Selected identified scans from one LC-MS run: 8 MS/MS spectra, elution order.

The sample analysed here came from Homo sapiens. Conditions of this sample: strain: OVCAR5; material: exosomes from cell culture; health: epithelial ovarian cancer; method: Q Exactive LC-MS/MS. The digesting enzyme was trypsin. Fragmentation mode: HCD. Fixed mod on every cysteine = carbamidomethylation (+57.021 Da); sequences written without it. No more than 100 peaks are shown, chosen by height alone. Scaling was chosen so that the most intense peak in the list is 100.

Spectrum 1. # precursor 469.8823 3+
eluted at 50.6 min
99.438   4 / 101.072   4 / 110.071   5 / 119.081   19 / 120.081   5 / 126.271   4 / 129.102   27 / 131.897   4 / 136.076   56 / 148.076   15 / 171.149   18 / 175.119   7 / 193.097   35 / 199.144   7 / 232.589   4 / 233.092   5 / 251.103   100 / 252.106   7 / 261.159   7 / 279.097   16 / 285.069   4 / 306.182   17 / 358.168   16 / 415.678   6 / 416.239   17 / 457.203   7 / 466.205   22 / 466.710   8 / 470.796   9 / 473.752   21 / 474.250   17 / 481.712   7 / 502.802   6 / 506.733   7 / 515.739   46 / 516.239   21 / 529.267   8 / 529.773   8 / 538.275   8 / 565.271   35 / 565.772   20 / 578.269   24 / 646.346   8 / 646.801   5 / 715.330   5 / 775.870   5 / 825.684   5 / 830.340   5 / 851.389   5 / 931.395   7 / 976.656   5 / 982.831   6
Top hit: N[+0.9840]YVVTDHGSCVR
Match confidence: 0.99
Chemical formula: C58H90N18O21S
Explained intensity: 60%
Backbone bonds with an ion: 8 of 11
Protein: Epidermal growth factor receptor (EGFR, P00533)
Taxon: Homo sapiens
Peak labels: immonium H = 110.071, immonium Y = 136.076, internal-VV-28 = 171.149, y1 = 175.119, internal-VV = 199.144, a2 = 251.103, a2 isotope = 252.106, b2 = 279.097, y6^2+ = 358.168, y7^2+ = 415.678, y8-18^2+ = 457.203, y8^2+ = 466.205, y8^2+ isotope = 466.710, y9-18^2+ = 506.733, y9^2+ = 515.739, y9^2+ isotope = 516.239, y10^2+ = 565.271, y10^2+ isotope = 565.772, y5 = 578.269, y11^2+ = 646.801, y6 = 715.330, y8 = 931.395

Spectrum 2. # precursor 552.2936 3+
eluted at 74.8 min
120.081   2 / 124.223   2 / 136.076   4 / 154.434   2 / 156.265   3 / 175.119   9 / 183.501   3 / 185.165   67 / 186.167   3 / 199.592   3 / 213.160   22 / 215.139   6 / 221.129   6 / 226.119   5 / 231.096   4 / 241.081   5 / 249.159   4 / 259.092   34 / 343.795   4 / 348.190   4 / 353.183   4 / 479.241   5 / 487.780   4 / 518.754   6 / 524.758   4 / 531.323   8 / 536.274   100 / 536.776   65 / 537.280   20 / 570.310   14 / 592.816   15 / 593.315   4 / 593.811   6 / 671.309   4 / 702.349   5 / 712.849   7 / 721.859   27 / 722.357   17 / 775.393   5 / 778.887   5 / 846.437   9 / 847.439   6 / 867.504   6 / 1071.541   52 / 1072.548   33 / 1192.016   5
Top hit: VIEEIPQAEDKLDR
Match confidence: 0.99
Chemical formula: C71H119N19O26
Explained intensity: 83%
Backbone bonds with an ion: 7 of 13
Protein: Tumor necrosis factor receptor superfamily member 21 (TNFRSF21, O75509)
Taxon: Homo sapiens
Peak labels: y1 = 175.119, a2 = 185.165, a2 isotope = 186.167, b2 = 213.160, internal-PQ = 226.119, internal-EE-28 = 231.096, internal-EE-18 = 241.081, internal-EE = 259.092, y4 = 531.323, y9^2+ = 536.274, y9^2+ isotope = 536.776, y9^2+ 2nd isotope = 537.280, y10^2+ = 592.816, y10^2+ isotope = 593.315, y10^2+ 2nd isotope = 593.811, y12-18^2+ = 712.849, y12^2+ = 721.859, y12^2+ isotope = 722.357, y6 = 775.393, y7 = 846.437, y7 isotope = 847.439, y9 = 1071.541, y9 isotope = 1072.548

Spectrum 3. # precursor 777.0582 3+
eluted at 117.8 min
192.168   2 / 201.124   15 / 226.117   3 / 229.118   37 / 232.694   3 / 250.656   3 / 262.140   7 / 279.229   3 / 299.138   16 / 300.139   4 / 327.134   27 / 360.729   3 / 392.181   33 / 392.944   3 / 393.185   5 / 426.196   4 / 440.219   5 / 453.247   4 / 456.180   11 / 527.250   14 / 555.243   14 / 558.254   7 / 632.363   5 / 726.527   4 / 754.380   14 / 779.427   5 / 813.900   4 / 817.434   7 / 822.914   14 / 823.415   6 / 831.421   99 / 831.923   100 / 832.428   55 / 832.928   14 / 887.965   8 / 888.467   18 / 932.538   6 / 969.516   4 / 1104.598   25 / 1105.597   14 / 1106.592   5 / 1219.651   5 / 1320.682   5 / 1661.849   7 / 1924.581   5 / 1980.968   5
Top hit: VEYYIPGSTTNPEVFKLEDK
Match confidence: 0.90
Chemical formula: C107H161N23O35
Explained intensity: 86%
Backbone bonds with an ion: 9 of 19
Protein: CUB domain-containing protein 1 (CDCP1, Q9H5V8)
Taxon: Homo sapiens
Peak labels: a2 = 201.124, b2 = 229.118, y2 = 262.140, internal-YY-28 = 299.138, internal-YY-28 isotope = 300.139, internal-YY = 327.134, b3 = 392.181, b3 isotope = 393.185, internal-YYI = 440.219, internal-EYY = 456.180, a4 = 527.250, b4 = 555.243, internal-PGSTTN = 558.254, y5 = 632.363, y13^2+ = 754.380, y6 = 779.427, y15-17^2+ = 822.914, y15-17^2+ isotope = 823.415, y15^2+ = 831.421, y15^2+ isotope = 831.923, y15^2+ 2nd isotope = 832.428, y15^2+ 3rd isotope = 832.928, y16^2+ = 887.965, y9 = 1104.598, y9 isotope = 1105.597, y9 2nd isotope = 1106.592, y15 = 1661.849

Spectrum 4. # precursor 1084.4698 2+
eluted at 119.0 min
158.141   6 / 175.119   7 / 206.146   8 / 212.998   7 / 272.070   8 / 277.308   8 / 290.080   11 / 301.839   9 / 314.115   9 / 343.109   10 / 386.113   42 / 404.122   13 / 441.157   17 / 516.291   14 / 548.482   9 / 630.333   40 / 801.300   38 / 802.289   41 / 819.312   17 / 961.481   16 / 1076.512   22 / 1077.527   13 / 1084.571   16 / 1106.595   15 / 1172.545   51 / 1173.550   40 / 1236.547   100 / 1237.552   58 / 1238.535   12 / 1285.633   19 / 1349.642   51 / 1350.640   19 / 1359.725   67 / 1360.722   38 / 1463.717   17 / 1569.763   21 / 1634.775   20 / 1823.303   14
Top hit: ECNMGNLICDAM[+15.9949]INNNLR
Match confidence: 0.99
Chemical formula: C84H142N28O31S4
Explained intensity: 66%
Backbone bonds with an ion: 9 of 17
Protein: 5'-nucleotidase (NT5E, P21589)
Taxon: Homo sapiens
Peak labels: y1 = 175.119, b2-18 = 272.070, b2 = 290.080, b3-18 = 386.113, b3 = 404.122, y4 = 516.291, y5 = 630.333, b7-18 = 801.300, b7-17 = 802.289, b7 = 819.312, y8 = 961.481, y9 = 1076.512, y10-64 = 1172.545, y10-64 isotope = 1173.550, y10 = 1236.547, y10 isotope = 1237.552, y11-64 = 1285.633, y11 = 1349.642, y11 isotope = 1350.640

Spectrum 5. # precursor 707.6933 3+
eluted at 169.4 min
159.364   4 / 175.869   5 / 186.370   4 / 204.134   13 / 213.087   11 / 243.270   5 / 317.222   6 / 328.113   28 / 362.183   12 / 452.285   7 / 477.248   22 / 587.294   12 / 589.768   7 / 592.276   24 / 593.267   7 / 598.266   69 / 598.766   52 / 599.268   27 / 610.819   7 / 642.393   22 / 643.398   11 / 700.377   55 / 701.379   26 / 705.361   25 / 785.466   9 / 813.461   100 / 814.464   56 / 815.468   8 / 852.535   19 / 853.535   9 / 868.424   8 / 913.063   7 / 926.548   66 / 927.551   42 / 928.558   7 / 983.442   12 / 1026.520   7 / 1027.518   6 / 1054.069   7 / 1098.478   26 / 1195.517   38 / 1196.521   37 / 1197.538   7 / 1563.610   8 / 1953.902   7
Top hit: [-17.0265]-QLHPQLLLPDDYLDCLGK
Match confidence: 0.99
Chemical formula: C96H149N23O29S
Explained intensity: 76%
Backbone bonds with an ion: 13 of 17
Protein: Glypican-1 (GPC1, P35052)
Taxon: Homo sapiens
Peak labels: y2 = 204.134, internal-PD = 213.087, y3 = 317.222, internal-PDD = 328.113, b3 = 362.183, internal-PQLL = 452.285, y4 = 477.248, b5 = 587.294, y5 = 592.276, y10^2+ = 598.266, y10^2+ isotope = 598.766, y10^2+ 2nd isotope = 599.268, b6 = 700.377, b6 isotope = 701.379, y6 = 705.361, a7 = 785.466, b7 = 813.461, b7 isotope = 814.464, b7 2nd isotope = 815.468, y7 = 868.424, b8 = 926.548, b8 isotope = 927.551, b8 2nd isotope = 928.558, y8 = 983.442, y9 = 1098.478

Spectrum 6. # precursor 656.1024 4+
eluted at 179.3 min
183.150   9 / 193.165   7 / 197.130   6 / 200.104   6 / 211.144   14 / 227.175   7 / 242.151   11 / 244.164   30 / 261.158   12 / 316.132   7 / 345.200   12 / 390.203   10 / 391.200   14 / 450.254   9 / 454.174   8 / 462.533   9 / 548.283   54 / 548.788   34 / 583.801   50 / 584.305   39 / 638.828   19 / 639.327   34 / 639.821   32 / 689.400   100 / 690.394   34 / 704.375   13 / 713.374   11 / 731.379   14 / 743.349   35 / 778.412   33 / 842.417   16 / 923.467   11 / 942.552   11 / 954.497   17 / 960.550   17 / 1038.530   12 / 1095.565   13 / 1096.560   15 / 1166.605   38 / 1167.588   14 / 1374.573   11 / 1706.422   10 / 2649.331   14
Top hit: VSEPLLWELFLQAGPVVNTHM[+15.9949]PK
Match confidence: 0.90
Chemical formula: C122H189N29O33S
Explained intensity: 59%
Backbone bonds with an ion: 9 of 22
Protein: Splicing factor 3B subunit 4 (SF3B4, Q15427)
Taxon: Homo sapiens
Peak labels: internal-PL-28 = 183.150, internal-PV = 197.130, internal-QA = 200.104, internal-PL = 211.144, internal-LL = 227.175, internal-LQ = 242.151, y2 = 244.164, internal-LF = 261.158, internal-ELF = 390.203, y3 = 391.200, y10^2+ = 548.283, y10^2+ isotope = 548.788, y11^2+ = 583.801, y11^2+ isotope = 584.305, y12-18^2+ = 638.828, y12-17^2+ = 639.327, y13^2+ = 704.375, y6 = 743.349, y7 = 842.417, y8-18 = 923.467, b8 = 954.497, y9 = 1038.530, y10 = 1095.565, y10 isotope = 1096.560, y11 = 1166.605

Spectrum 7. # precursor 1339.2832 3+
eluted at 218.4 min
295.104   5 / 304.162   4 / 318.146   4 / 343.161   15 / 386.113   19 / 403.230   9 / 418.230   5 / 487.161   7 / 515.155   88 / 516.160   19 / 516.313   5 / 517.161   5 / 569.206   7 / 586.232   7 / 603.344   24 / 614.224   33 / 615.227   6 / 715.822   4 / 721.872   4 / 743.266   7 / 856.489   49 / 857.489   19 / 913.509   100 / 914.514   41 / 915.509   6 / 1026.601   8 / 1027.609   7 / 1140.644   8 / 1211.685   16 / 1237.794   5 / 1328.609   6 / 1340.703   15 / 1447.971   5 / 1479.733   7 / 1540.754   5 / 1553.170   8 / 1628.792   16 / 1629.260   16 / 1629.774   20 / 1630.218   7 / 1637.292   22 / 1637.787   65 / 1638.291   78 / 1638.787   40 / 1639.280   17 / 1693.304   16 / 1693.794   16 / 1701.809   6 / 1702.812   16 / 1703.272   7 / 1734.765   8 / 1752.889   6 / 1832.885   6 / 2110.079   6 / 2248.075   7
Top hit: [-17.0265]-QCNEVEPGYYFATLDHYLYEAEEANLGPGVSIVER
Match confidence: 0.90
Chemical formula: C180H259N43O60S
Explained intensity: 78%
Backbone bonds with an ion: 13 of 34
Protein: Laminin subunit beta-1 (LAMB1, P07942)
Taxon: Homo sapiens
Peak labels: y2 = 304.162, internal-PGY = 318.146, internal-NEV = 343.161, b3 = 386.113, y3 = 403.230, a4 = 487.161, b4 = 515.155, b4 isotope = 516.160, y4 = 516.313, b4 2nd isotope = 517.161, a5 = 586.232, y5 = 603.344, b5 = 614.224, b5 isotope = 615.227, b6 = 743.266, y8 = 856.489, y8 isotope = 857.489, y9 = 913.509, y9 isotope = 914.514, y10 = 1026.601, y10 isotope = 1027.609, y11 = 1140.644, y12 = 1211.685, y29^2+ = 1637.292, y29^2+ isotope = 1637.787, y29^2+ 2nd isotope = 1638.291, y29^2+ 3rd isotope = 1638.787, y30-17^2+ = 1693.304, y30-17^2+ isotope = 1693.794, y30^2+ = 1701.809

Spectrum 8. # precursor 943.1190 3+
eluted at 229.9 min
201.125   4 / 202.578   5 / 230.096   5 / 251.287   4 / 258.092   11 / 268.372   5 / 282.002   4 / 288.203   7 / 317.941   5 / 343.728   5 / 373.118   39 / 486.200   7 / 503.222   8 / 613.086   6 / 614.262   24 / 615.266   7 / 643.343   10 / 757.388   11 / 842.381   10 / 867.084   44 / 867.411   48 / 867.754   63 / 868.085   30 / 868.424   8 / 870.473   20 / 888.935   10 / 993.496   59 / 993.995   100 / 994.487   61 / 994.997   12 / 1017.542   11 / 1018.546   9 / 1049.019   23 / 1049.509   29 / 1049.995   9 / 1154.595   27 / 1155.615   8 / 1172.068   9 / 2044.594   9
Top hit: LDPCDLQPIFDDMLHFLNPEELR
Match confidence: 0.90
Chemical formula: C126H191N31O39S2
Explained intensity: 72%
Backbone bonds with an ion: 9 of 22
Protein: Tumor necrosis factor receptor superfamily member 21 (TNFRSF21, O75509)
Taxon: Homo sapiens
Peak labels: a2 = 201.125, y2 = 288.203, internal-DPC = 373.118, b4 = 486.200, internal-PCDLQ = 614.262, internal-PCDLQ isotope = 615.266, y5 = 643.343, y6 = 757.388, b7 = 842.381, y21^3+ = 867.084, y21^3+ isotope = 867.411, y21^3+ 2nd isotope = 867.754, y21^3+ 3rd isotope = 868.085, y7 = 870.473, y16^2+ = 993.496, y16^2+ isotope = 993.995, y8 = 1017.542, y8 isotope = 1018.546, y17-17^2+ = 1049.019, y9 = 1154.595